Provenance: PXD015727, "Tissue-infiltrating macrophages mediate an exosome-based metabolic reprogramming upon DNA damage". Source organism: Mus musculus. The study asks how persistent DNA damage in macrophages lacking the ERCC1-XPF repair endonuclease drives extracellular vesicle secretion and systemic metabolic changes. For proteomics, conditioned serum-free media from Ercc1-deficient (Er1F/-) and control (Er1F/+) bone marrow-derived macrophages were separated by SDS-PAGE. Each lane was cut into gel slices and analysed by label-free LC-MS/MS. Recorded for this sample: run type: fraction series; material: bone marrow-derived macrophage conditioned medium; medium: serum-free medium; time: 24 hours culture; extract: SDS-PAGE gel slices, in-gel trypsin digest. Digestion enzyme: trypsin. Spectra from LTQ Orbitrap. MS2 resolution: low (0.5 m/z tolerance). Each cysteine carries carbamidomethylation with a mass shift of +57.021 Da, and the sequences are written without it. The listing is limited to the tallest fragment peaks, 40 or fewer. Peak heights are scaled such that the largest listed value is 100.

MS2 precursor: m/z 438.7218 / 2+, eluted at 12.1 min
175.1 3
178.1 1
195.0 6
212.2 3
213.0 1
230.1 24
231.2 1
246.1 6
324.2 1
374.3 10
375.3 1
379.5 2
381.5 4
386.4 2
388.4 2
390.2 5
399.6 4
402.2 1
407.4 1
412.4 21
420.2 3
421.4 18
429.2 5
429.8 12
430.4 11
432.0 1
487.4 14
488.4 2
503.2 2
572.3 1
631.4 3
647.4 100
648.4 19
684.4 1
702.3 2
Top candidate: TQCLQAR
ID confidence: 0.99
Modified residues: only the fixed ones
Monoisotopic mass: 875.4283 Da
Error: +0.8 ppm
Precursor neutral mass: 875.429 Da
Order taken from the database: none
Fragment assignments:
175.1 3 y1
178.1 1 unknown
195.0 6 unknown
212.2 3 b2-H2O
213.0 1 unknown
230.1 24 b2
231.2 1 unknown
246.1 6 y2
324.2 1 unknown
374.3 10 y3
375.3 1 y3 M+1
379.5 2 unknown
381.5 4 unknown
386.4 2 unknown
388.4 2 y6²⁺
390.2 5 b3
399.6 4 unknown
402.2 1 unknown
407.4 1 unknown
412.4 21 unknown
420.2 3 unknown
421.4 18 unknown
429.2 5 unknown
429.8 12 p-H2O²⁺
430.4 11 unknown
432.0 1 unknown
487.4 14 y4
488.4 2 y4 M+1
503.2 2 b4
572.3 1 unknown
631.4 3 b5
647.4 100 y5
648.4 19 y5 M+1
684.4 1 b6-H2O
702.3 2 b6